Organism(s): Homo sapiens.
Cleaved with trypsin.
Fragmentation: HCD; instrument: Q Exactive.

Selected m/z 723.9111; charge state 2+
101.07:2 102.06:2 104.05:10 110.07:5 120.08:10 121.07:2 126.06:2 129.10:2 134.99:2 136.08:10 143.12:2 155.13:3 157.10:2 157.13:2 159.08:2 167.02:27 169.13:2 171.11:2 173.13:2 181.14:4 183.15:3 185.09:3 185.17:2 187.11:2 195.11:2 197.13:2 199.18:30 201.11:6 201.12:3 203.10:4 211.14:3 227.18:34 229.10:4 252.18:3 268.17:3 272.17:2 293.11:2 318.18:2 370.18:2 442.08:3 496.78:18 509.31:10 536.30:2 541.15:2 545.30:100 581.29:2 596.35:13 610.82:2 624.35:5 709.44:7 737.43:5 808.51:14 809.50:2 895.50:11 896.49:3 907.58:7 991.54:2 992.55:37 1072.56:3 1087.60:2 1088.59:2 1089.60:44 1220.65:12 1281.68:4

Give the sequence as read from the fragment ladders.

The precursor has m/z 723.9111 and charge 2+, which gives a neutral mass of 1445.808 Da.

y series, C-terminal residue first, counted from water plus a proton (19.018):
y1 181.14: +162.12 = R(+6.02)
y2 268.17: +87.03 = S
y4 509.31: +241.14 = a gap that could be L/I + Q
y5 624.35: +115.04 = D
y6 737.43: +113.08 = L/I
y8 895.50: +158.07 = a gap that could be A + S, or G + T
y9 992.55: +97.05 = P
y10 1089.60: +97.05 = P
y11 1220.65: +131.05 = M
Gap between the last y ion and the whole peptide (MH+): 226.16 = maybe L/I + L/I

The steps fix [226.16]MPP[158.07]LD[241.14]SR[+6.0201], where a mass stands for residues that they leave open. Any L could be I.

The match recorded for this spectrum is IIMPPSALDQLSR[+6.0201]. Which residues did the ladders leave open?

II weighs 226.168, for the gap of 226.16.
SA weighs 158.069, for the gap of 158.07.
QL weighs 241.143, for the gap of 241.14.
Calculated mass 1445.801 Da; observed 1445.808 Da.

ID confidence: confident
Identified fragments: 545.30 is y10++; 1089.60 is y10; 992.55 is y9; 227.18 is b2; 199.18 is a2; 496.78 is y9++; 1220.65 is y11; 895.50 is y8; 104.05 is imm(M); 509.31 is y4; 201.11 is internal MP-CO; 624.35 is y5; 737.43 is y6; 181.14 is y1; 229.10 is internal MP; 185.09 is internal PS; 268.17 is y2; 201.12 is internal LS; 159.08 is internal SA; 610.82 is y11++; 101.07 is imm(Q); 536.30 is y10-H2O++; 195.11 is internal PP; 157.10 is internal PS-CO; 173.13 is internal LS-CO; 581.29 is internal PPSALD